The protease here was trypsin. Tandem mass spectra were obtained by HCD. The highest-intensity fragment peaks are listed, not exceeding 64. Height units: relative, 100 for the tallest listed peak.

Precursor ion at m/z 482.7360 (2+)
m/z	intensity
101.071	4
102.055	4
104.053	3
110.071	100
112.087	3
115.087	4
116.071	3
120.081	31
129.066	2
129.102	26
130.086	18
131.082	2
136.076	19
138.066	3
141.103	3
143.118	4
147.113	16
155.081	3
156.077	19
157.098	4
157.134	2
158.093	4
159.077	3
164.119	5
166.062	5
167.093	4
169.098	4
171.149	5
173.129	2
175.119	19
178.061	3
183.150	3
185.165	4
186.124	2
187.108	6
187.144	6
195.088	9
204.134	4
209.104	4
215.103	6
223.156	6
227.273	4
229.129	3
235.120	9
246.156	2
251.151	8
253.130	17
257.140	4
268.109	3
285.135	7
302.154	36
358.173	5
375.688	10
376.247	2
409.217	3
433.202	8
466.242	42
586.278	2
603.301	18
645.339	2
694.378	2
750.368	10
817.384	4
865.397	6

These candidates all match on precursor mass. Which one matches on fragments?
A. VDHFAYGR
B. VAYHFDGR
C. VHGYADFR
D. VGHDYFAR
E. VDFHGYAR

VDFHGYAR, option E. Number of matched b and y ions: 7 for A, 3 for B, 3 for C, 5 for D and 11 for E.

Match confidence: 0.99
Fragment ions:
m/z 110.071: H immonium
m/z 112.087: R-NH3 immonium
m/z 120.081: F immonium
m/z 136.076: Y immonium
m/z 158.093: y1-NH3+
m/z 167.093: internal HG-CO
m/z 175.119: y1+
m/z 187.108: a2+
m/z 195.088: internal HG
m/z 215.103: b2+
m/z 229.129: y2-NH3+
m/z 246.156: y2+
m/z 257.140: internal FH-CO
m/z 285.135: internal FH
m/z 302.154: y5++
m/z 375.688: y6++
m/z 409.217: y3+
m/z 433.202: y7++
m/z 466.242: y4+
m/z 586.278: y5-NH3+
m/z 603.301: y5+
m/z 750.368: y6+
m/z 865.397: y7+